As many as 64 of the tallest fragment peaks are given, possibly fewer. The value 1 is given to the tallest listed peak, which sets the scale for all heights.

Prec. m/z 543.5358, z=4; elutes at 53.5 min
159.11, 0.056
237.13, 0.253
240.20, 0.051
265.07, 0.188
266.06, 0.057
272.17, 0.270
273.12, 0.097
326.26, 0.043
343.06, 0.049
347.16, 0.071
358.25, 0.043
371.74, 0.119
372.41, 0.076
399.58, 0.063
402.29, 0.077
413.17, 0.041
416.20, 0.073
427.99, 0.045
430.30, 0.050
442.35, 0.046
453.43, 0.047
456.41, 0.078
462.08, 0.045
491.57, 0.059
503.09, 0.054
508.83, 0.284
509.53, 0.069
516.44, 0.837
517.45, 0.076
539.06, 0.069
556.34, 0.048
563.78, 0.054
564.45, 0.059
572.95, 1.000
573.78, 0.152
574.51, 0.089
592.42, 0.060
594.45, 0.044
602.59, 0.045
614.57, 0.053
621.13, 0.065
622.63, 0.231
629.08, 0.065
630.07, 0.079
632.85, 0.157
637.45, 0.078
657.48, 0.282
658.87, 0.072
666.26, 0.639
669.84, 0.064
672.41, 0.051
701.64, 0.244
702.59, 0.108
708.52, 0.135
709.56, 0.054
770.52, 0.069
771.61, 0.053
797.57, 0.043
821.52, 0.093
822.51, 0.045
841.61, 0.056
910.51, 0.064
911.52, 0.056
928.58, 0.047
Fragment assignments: 516.44 (y9++) | 572.95 (y10++ +I) | 622.63 (y11++ +V) | 666.26 (y12++ +S) | 701.64 (y13++ +A) | 416.20 (b3 +DYH) | 928.58 (b9)
Sequence: DYHAGLIASVIGDRAEAERK (very strong, 99%)
Mods: none
Precursor mass error: +0.5 ppm
Explained intensity: 39%
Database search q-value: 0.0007
Measured neutral mass: 2170.114 Da

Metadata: Sample organism: Methylorubrum extorquens PA1. Conditions of this sample: strain: PA1; material: bacterial cells. Digestion was done with trypsin. Precursors were fragmented using HCD; instrument: Orbitrap Fusion. Fragment m/z values are accurate only to about 0.5.